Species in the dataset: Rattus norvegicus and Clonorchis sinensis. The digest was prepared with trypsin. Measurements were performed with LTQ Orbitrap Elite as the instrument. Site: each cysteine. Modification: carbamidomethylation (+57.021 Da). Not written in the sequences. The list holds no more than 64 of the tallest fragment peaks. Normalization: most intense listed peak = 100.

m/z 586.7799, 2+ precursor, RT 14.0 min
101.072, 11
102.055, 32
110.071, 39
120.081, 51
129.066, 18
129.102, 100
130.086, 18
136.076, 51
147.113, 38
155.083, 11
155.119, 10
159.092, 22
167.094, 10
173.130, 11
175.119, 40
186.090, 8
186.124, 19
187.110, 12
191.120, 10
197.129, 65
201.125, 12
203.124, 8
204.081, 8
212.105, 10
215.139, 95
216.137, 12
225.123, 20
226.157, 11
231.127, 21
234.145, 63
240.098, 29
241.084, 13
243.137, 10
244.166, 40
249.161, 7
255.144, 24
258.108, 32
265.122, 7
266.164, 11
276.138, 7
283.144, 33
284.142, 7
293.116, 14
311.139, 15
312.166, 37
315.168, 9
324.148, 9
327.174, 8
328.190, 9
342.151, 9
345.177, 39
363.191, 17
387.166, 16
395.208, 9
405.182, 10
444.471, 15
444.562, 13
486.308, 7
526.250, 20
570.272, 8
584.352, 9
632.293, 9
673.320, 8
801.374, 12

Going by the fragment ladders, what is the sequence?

The precursor at m/z 586.7799 with charge 2+ has a neutral mass of 1171.545 Da.

The y-ion series, read from the C-terminus, with a start of 19.018 (water plus a proton):
y1 147.113: +128.095 = K
y2 234.145: +87.032 = S
y3 363.191: +129.046 = E
y4 526.250: +163.059 = Y
y5 673.320: +147.070 = F
y6 801.374: +128.054 = Q
From the last y ion to the whole peptide (MH+): 371.18 = residues left unassigned

Together the steps give {371.18}QFYESK, with each open stretch written as its mass.

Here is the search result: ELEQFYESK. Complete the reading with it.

- ELE: calculated 371.169, observed 371.18
The peptide's calculated mass is 1171.540 Da.

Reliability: very high, 99%
Explained peaks: 101.072 imm Q, 102.055 a1, 120.081 imm F, 129.102 y1-H2O, 130.086 y1-NH3, 136.076 imm Y, 147.113 y1, 215.139 a2, 216.137 y2-H2O, 225.123 b2-H2O, 234.145 y2, 243.137 b2, 345.177 y3-H2O, 363.191 y3, 526.250 y4, 673.320 y5, 801.374 y6